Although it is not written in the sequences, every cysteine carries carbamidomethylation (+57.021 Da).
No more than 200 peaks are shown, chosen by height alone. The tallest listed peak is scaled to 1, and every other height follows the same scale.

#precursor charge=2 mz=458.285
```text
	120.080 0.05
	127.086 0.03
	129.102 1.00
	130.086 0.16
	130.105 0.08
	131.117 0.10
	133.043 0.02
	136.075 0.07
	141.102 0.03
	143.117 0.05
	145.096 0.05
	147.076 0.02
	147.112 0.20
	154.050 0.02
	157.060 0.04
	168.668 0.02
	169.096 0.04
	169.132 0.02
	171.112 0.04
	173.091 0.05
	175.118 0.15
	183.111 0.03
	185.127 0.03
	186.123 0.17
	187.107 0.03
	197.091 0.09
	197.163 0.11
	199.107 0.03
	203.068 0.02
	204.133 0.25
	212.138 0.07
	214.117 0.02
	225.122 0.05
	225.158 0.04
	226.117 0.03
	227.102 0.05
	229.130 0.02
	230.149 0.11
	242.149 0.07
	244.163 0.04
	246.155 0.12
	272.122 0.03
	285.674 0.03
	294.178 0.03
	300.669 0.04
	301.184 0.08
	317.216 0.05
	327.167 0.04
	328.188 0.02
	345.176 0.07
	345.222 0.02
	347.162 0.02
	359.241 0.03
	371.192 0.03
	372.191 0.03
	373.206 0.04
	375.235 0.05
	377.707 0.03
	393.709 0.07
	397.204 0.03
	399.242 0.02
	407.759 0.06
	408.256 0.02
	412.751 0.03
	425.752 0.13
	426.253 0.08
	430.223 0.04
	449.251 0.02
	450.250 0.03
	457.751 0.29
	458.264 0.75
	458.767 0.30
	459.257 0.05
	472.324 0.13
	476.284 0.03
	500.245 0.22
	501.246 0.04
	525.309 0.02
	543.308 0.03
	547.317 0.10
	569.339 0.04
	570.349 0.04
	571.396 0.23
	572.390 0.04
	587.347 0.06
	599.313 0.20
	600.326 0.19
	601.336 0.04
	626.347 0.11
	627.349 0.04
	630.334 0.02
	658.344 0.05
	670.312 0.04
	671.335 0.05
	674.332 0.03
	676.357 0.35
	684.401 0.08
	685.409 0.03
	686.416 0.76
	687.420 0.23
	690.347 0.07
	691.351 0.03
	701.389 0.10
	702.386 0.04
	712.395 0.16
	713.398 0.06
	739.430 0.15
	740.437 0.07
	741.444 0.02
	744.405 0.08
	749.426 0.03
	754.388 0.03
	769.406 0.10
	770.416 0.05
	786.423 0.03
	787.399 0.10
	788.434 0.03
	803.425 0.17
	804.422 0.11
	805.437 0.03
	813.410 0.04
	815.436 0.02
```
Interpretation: TKDVLIAR
Confidence: 99%
Modified residues: none
Formula: C40H74N12O12
Share of listed intensity explained: 19%
Bond coverage: 7 of 7
Protein: Protein NASP homolog 1 (nasp-1, Q17886)
Protein positions: 259-266
Observed mass: 914.555 Da
Residues the ladder does not order: none
Peak annotations:
175.118	y1
246.155	y2
359.241	y3
472.324	y4
571.396	y5
686.416	y6
407.759	y7++
230.149	b2
345.176	b3
229.130	y2-NH3
399.242	y7-NH3++
212.138	b2-H2O
327.167	b3-H2O
328.188	internal-DVL
687.420	y6 M+1

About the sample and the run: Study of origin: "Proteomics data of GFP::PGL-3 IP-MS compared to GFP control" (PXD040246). The biological material was derived from Caenorhabditis elegans. The sample: material: embryos; treatment: heat stress (26 °C); extract: GFP-Trap immunoprecipitation. The digesting enzyme was trypsin. Acquisition: HCD on Orbitrap Exploris 480.